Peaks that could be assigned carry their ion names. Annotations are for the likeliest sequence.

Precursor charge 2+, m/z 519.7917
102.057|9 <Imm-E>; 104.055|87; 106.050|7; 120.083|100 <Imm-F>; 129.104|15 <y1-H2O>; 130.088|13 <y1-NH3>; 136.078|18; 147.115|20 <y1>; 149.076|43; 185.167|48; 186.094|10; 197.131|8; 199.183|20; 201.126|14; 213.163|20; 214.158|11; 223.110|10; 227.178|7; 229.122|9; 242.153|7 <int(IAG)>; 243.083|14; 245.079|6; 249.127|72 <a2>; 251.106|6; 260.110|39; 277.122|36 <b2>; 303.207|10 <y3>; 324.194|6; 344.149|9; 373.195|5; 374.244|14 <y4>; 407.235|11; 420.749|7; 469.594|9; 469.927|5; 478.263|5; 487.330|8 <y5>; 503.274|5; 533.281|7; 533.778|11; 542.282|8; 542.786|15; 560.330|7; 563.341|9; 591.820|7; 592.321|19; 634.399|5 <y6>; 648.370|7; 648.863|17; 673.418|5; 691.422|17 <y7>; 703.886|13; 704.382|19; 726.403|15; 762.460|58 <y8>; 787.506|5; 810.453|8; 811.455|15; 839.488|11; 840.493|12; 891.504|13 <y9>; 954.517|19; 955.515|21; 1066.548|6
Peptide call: FEAGFIAGVK, 99%
Mods: none
Molecular formula: C50H75N11O13
Error: +13.7 ppm
Explained intensity: 36%
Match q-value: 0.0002
Neutral mass: 1037.569 Da
Probably co-isolated: MQLVEDLYRPYK/3 at m/z 518.95, with b2 260.110, b3 373.195, y3 407.235, y4 563.341, y5 726.403, y6 839.488, y7 954.517

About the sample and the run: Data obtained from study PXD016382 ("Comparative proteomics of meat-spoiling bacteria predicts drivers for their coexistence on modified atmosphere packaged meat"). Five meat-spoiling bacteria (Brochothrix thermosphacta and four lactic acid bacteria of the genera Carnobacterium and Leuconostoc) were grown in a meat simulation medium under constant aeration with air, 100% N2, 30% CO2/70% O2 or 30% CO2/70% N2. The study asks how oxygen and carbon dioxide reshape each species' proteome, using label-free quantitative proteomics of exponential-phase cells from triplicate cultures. Experimental condition: material: bacterial cells; medium: meat simulation medium; time: exponential growth phase. Cleavage enzyme: trypsin. Acquisition details: instrument Q Exactive HF-X, fragmentation HCD.